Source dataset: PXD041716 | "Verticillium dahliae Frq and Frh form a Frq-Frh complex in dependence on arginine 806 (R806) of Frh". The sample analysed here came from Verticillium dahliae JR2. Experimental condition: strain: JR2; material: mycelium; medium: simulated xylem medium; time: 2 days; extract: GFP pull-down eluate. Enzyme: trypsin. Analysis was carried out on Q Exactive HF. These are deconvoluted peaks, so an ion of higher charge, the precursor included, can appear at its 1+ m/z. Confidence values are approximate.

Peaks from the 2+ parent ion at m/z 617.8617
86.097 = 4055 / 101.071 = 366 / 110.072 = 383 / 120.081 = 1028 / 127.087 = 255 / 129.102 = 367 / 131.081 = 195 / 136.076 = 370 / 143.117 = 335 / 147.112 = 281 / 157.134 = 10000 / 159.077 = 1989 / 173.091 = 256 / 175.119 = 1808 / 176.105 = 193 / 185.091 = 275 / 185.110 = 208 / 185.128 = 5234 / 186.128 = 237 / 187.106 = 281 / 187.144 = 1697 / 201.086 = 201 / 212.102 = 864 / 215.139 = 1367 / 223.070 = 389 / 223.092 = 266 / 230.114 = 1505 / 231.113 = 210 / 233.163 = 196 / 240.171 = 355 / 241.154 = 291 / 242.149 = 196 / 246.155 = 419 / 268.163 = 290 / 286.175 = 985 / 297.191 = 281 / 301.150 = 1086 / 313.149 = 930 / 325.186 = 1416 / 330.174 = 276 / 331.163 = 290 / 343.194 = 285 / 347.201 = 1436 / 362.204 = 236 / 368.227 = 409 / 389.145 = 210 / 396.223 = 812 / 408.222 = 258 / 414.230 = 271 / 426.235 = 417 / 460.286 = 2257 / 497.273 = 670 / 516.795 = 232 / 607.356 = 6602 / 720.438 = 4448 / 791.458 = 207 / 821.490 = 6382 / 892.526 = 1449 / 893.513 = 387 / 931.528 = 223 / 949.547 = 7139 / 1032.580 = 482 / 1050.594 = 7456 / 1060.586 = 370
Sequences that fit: {"ALTGATLFLTAR": "very high"}
Theoretical neutral mass: 1233.7081 Da
Precursor error: +0.6 ppm
Share of listed intensity explained: 88%
Identified fragments:
  86.097 immonium L/I
  120.081 immonium F
  131.081 internal-TG-28
  157.134 a2
  159.077 internal-TG
  173.091 internal-AT
  175.119 y1
  185.128 b2
  187.144 internal-LT-28
  212.102 internal-TGA-18
  215.139 internal-LT
  230.114 internal-TGA
  246.155 y2
  268.163 b3-18
  286.175 b3
  325.186 b4-18
  330.174 y3-17
  331.163 internal-TGAT
  343.194 b4
  347.201 y3
  362.204 internal-TLF
  396.223 b5-18
  414.230 b5
  460.286 y4
  497.273 b6-18
  516.795 y10-18^2
  607.356 y5
  720.438 y6
  821.490 y7
  892.526 y8
  931.528 y9-18
  949.547 y9
  1032.580 y10-18
  1050.594 y10
  1060.586 b11